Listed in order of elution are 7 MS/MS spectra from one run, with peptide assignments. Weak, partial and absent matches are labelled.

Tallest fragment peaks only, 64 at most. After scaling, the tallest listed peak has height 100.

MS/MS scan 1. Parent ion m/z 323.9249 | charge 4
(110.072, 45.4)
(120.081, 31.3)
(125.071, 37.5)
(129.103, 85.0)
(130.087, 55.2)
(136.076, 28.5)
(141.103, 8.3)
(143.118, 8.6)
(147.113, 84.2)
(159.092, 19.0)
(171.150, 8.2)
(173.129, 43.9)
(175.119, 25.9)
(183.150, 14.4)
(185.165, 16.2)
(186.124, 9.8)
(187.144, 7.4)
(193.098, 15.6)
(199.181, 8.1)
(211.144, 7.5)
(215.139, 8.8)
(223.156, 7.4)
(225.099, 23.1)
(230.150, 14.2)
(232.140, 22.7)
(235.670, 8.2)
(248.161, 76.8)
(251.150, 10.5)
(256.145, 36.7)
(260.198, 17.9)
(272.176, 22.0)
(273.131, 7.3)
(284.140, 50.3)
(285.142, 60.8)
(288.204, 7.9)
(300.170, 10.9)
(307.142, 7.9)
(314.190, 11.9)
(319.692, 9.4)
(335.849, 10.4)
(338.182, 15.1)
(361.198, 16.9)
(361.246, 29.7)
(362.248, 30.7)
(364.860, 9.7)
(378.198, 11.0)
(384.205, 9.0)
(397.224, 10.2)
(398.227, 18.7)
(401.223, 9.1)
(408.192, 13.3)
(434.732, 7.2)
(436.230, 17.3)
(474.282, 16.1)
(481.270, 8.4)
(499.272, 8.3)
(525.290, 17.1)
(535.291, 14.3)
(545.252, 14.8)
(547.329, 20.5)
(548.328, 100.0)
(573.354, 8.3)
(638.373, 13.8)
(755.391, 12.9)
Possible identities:
* SLSHLPIHTC[Carbamidomethyl]K (99%)
Calculated mass: 1291.6707 Da
Precursor error: -0.2 ppm
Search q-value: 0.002
Measured neutral mass: 1291.670 Da
Peak identities: 147.113 -> y1 +K | 307.142 -> y2 +C[Carbamidomethyl] | 408.192 -> y3 +T | 545.252 -> y4 +H | 273.131 -> y4++ | 755.391 -> y6 +PI | 378.198 -> y6++ | 335.849 -> y8+++ +HL | 364.860 -> y9+++ +S | 129.103 -> y1-H2O | 130.087 -> y1-NH3 | 173.129 -> a2 | 338.182 -> internal LSH | 110.072 -> imm. H

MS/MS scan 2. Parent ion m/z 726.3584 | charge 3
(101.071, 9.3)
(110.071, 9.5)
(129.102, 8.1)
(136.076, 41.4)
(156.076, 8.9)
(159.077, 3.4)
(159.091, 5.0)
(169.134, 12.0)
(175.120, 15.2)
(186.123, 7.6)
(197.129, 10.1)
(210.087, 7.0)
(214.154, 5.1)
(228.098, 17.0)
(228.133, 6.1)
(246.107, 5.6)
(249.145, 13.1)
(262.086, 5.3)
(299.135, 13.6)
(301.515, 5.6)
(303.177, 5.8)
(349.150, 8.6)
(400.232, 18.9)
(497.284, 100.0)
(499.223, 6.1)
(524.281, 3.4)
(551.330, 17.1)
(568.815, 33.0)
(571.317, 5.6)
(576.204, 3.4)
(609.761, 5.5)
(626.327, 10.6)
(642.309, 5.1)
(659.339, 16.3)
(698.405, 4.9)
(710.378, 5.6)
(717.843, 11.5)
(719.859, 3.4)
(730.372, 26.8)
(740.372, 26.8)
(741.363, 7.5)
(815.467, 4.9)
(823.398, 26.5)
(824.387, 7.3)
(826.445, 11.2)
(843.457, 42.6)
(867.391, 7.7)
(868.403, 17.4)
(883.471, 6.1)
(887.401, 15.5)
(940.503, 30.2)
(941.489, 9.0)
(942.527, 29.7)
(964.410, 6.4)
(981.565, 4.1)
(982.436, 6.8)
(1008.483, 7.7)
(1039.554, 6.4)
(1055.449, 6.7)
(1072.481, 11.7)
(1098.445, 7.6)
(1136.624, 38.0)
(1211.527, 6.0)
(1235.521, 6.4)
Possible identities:
* DATSK[Carbamidomethyl]VALVYGQM[Oxidation]NEPPGAR (60%)
* [Carbamidomethyl]-DATSKVALVYGQM[Oxidation]NEPPGAR (10%)
Measured neutral mass: 2176.053 Da
Peak identities (top candidate): 175.120 -> y1 +R | 303.177 -> y3 +GA | 400.232 -> y4 +P | 497.284 -> y5 +P | 249.145 -> y5++ | 626.327 -> y6 +E | 740.372 -> y7 +N | 887.401 -> y8 +M[Oxidation] | 1072.481 -> y10 +GQ | 659.339 -> b6 | 730.372 -> b7 +A | 843.457 -> b8 +L | 942.527 -> b9 +V | 499.223 -> y9-H2O++ | 1008.483 -> y10-CH4SO | 1055.449 -> y10-NH3 | 609.761 -> y11-NH3++ | 642.309 -> b6-NH3 | 826.445 -> b8-NH3 | 159.077 -> a2 | 815.467 -> a8 | 262.086 -> internal M[Oxidation]N | 349.150 -> internal YGQ | 101.071 -> imm. Q | 136.076 -> imm. Y

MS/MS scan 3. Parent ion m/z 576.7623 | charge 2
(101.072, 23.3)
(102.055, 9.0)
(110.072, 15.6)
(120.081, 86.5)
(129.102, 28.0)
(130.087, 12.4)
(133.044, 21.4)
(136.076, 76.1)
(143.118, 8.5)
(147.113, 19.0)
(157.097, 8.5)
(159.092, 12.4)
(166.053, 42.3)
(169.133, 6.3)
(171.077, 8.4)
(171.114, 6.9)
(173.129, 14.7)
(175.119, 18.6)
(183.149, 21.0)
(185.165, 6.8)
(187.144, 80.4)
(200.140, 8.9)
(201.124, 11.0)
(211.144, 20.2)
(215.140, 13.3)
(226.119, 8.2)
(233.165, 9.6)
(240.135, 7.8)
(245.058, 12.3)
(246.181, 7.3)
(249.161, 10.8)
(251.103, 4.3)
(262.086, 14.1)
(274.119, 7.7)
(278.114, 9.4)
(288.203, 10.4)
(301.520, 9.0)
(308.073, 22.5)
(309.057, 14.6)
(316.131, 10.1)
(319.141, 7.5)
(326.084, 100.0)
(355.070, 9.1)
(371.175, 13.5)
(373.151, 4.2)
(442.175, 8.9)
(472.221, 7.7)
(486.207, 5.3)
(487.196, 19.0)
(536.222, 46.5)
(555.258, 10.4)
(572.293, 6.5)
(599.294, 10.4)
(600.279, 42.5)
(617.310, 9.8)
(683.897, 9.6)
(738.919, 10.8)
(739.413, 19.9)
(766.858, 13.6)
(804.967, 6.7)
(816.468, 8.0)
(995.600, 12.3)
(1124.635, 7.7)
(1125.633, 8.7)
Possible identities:
* QGFGNLPIC[Carbamidomethyl]M[Oxidation] (75%)
Measured neutral mass: 1151.510 Da
Peak identities: 166.053 -> y1 +M[Oxidation] | 326.084 -> y2 +C[Carbamidomethyl] | 536.222 -> y4 +PI | 617.310 -> b6 | 102.055 -> y1-CH4SO | 262.086 -> y2-CH4SO | 308.073 -> y2-H2O | 472.221 -> y4-CH4SO | 316.131 -> b3-NH3 | 373.151 -> b4-NH3 | 486.207 -> b5-H2O | 487.196 -> b5-NH3 | 599.294 -> b6-H2O | 600.279 -> b6-NH3 | 101.072 -> a1 | 319.141 -> internal FGN | 371.175 -> internal PIC[Carbamidomethyl] | 120.081 -> imm. F | 133.044 -> imm. C(cam)

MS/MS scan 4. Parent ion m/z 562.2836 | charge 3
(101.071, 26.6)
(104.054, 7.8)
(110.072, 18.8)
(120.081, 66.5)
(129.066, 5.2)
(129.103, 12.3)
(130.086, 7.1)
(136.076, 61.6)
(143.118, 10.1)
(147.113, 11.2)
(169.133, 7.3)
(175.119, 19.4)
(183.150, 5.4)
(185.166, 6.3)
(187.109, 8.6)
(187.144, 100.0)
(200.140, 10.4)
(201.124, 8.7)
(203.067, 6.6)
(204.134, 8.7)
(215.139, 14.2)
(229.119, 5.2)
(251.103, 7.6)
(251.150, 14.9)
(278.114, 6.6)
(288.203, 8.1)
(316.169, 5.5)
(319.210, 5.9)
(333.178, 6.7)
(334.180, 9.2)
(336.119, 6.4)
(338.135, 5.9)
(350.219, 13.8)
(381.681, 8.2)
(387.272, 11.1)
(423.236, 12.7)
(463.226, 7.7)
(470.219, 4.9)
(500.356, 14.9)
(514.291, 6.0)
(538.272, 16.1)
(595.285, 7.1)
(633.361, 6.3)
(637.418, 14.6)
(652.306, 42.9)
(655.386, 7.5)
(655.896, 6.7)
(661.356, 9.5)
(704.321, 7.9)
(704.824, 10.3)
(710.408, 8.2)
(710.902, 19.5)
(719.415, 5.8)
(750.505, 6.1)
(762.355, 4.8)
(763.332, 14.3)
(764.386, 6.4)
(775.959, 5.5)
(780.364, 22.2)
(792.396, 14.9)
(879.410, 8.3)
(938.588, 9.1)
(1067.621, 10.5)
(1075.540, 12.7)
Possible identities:
* VIK[Carboxymethyl]DFMIQGGDFTR (65%)
Measured neutral mass: 1683.829 Da
Peak identities: 175.119 -> y1 +R | 423.236 -> y3 +FT | 595.285 -> y5 +GD | 652.306 -> y6 +G | 780.364 -> y7 +Q | 514.291 -> b4 | 661.356 -> b5 +F | 792.396 -> b6 +M | 762.355 -> y7-H2O | 763.332 -> y7-NH3 | 381.681 -> y7-H2O++ | 185.166 -> a2 | 633.361 -> a5 | 101.071 -> imm. Q | 104.054 -> imm. M | 120.081 -> imm. F

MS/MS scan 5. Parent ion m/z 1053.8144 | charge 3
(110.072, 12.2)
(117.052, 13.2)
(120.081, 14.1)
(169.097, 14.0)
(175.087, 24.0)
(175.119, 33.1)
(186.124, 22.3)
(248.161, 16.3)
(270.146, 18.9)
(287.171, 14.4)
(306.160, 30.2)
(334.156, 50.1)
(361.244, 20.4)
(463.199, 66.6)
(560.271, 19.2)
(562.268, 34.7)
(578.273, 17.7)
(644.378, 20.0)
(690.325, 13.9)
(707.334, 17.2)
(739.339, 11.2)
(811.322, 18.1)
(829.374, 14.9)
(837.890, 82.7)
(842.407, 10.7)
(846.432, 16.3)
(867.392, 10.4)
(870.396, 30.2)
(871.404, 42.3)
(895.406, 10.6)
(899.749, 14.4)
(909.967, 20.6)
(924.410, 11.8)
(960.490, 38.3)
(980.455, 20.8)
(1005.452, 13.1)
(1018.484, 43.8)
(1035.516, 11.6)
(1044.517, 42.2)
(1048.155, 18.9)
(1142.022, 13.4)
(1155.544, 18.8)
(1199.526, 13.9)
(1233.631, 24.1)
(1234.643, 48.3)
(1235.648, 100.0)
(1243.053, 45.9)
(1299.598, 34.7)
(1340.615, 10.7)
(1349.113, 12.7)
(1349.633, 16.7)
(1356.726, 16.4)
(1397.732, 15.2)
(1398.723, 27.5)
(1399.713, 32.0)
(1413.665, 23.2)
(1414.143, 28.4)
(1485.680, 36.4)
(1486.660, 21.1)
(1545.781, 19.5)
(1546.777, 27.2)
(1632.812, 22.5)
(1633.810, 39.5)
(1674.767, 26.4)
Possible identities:
* FWEVISDEH[Carbamidomethyl]GIDPTGTYHGDSDLQLDR (60%)
* FWEVISDE[Carbamidomethyl]HGIDPTGTYHGDSDLQLDR (15%)
Measured neutral mass: 3158.421 Da
Peak identities (top candidate): 175.119 -> y1 +R | 644.378 -> y5 | 846.432 -> y7 +SD | 1018.484 -> y9 +GD | 1155.544 -> y10 +H | 578.273 -> y10++ | 1674.767 -> y15 | 837.890 -> y15++ | 895.406 -> y16++ +D | 980.455 -> y18++ +GI | 1142.022 -> y20++ +EH[Carbamidomethyl] | 1199.526 -> y21++ +D | 1243.053 -> y22++ +S | 1299.598 -> y23++ +I | 1349.113 -> y24++ +V | 899.749 -> y24+++ | 1413.665 -> y25++ +E | 334.156 -> b2 +FW | 463.199 -> b3 +E | 562.268 -> b4 +V | 1485.680 -> b12 | 829.374 -> y15-NH3++ | 1340.615 -> y24-NH3++ | 306.160 -> a2 | 1048.155 -> parent-NH3+++ | 110.072 -> imm. H | 120.081 -> imm. F

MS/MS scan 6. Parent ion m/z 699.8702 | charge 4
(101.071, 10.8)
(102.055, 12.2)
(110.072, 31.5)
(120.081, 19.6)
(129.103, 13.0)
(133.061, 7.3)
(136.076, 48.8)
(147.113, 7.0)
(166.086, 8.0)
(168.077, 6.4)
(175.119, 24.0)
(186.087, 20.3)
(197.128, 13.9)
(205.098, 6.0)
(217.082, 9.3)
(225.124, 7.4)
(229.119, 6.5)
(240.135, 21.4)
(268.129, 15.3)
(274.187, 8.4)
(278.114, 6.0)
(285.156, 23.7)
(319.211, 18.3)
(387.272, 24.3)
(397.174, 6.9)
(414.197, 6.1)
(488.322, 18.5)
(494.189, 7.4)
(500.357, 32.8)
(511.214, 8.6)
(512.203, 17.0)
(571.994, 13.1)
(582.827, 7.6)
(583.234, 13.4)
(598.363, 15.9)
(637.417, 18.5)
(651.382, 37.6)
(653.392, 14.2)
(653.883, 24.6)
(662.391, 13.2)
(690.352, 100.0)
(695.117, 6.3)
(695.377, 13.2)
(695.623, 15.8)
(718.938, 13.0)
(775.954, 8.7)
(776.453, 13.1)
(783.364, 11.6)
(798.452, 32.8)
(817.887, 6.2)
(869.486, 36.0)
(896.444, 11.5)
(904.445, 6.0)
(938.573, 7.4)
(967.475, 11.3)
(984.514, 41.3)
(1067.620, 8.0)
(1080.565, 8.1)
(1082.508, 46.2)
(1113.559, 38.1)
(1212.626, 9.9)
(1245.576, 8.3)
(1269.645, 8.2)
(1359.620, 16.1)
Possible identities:
* QPEDGRTLADYNIQKESTLHLVLR (90%)
Calculated mass: 2795.4566 Da
Precursor error: -1.8 ppm
Measured neutral mass: 2795.452 Da
Peak identities: 175.119 -> y1 +R | 387.272 -> y3 +VL | 500.357 -> y4 +L | 637.417 -> y5 +H | 319.211 -> y5++ | 938.573 -> y8 +STL | 1067.620 -> y9 +E | 598.363 -> y10++ +K | 662.391 -> y11++ +Q | 718.938 -> y12++ +I | 775.954 -> y13++ +N | 571.994 -> y14+++ +Y | 653.392 -> y11-H2O++ | 653.883 -> y11-NH3++ | 101.071 -> a1 | 695.377 -> parent-H2O++++ | 695.623 -> parent-NH3++++ | 102.055 -> imm. E | 110.072 -> imm. H | 136.076 -> imm. Y | 776.453 -> y13++ isotope

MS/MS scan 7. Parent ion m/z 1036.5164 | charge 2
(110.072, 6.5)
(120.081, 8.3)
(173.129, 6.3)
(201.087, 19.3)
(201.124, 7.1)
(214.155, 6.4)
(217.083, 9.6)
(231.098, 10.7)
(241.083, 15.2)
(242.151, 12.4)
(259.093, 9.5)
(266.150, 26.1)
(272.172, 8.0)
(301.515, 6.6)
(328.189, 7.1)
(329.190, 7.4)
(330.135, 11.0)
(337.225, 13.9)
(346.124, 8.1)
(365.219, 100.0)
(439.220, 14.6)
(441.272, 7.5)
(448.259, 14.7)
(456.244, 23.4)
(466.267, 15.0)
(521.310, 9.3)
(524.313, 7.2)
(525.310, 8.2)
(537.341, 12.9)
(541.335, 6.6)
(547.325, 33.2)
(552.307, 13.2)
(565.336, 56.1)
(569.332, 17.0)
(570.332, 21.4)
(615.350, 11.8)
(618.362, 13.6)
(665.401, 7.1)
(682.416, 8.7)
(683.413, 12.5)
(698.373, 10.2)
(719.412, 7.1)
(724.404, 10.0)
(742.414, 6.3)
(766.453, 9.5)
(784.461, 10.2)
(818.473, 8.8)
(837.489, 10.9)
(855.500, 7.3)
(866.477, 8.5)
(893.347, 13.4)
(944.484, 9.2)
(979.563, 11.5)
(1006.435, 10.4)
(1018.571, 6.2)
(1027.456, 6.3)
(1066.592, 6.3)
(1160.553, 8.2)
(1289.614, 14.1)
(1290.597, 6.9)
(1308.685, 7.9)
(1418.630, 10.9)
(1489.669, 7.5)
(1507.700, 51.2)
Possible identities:
* TVPPAVPGVTFLSGGQSEEEA (90%)
Calculated mass: 2071.0110 Da
Precursor error: +3.5 ppm
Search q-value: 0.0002
Measured neutral mass: 2071.018 Da
Peak identities: 893.347 -> y9 | 1006.435 -> y10 +L | 1507.700 -> y15 | 201.124 -> b2 +TV | 466.267 -> b5 +PPA | 565.336 -> b6 +V | 719.412 -> b8 +PG | 818.473 -> b9 +V | 1066.592 -> b11 +TF | 201.087 -> y2-H2O | 330.135 -> y3-H2O | 1489.669 -> y15-H2O | 448.259 -> b5-H2O | 547.325 -> b6-H2O | 173.129 -> a2 | 537.341 -> a6 | 266.150 -> internal PPA | 346.124 -> internal SEE | 365.219 -> internal VPPA | 521.310 -> internal PAVPGV | 615.350 -> internal PGVTFL | 120.081 -> imm. F

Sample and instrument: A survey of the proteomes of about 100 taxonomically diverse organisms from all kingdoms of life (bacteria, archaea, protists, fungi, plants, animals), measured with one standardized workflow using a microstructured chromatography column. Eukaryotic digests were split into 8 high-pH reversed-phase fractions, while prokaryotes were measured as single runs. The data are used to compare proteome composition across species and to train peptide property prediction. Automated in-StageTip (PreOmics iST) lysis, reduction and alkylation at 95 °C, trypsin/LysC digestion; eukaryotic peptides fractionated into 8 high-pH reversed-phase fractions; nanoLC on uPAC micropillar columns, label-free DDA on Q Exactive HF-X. Digest: trypsin. Frag. method: HCD.